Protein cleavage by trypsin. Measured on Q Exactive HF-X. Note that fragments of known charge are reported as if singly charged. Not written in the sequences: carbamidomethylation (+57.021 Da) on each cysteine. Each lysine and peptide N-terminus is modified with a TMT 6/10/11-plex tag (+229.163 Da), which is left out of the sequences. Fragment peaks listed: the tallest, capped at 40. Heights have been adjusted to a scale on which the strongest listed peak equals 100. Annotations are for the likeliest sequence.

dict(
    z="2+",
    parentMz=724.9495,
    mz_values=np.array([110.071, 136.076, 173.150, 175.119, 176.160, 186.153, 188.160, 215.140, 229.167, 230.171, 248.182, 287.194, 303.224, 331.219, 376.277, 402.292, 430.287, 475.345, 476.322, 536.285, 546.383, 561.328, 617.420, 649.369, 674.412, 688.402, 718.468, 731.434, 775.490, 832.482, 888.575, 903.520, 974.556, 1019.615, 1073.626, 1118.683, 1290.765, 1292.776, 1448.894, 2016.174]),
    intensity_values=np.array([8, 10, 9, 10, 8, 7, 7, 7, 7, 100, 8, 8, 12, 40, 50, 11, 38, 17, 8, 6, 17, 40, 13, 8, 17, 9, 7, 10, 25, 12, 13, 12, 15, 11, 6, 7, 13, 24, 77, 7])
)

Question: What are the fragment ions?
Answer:
* 230.171 = tag ion
* 303.224 = a1
* 331.219 = b1
* 376.277 = y1
* 402.292 = a2
* 430.287 = b2
* 475.345 = y2
* 546.383 = y3
* 561.328 = b3
* 617.420 = y4
* 674.412 = b4
* 718.468 = y5
* 731.434 = b5
* 775.490 = y6
* 832.482 = b6
* 888.575 = y7
* 903.520 = b7
* 974.556 = b8
* 1019.615 = y8
* 1073.626 = b9
* 1118.683 = y9
* 1448.894 = p

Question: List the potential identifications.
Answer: TVMLGTAAVK, 99%

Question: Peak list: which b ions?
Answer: b1, b2, b3, b4, b5, b6, b7, b8 and b9.

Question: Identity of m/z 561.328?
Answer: m/z 561.328 represents b3, namely the first 3 residues (TVM), charge 1+.

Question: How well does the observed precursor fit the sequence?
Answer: From the calculated m/z, 724.9492, an error of +0.4 ppm follows.

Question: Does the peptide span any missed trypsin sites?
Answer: Zero.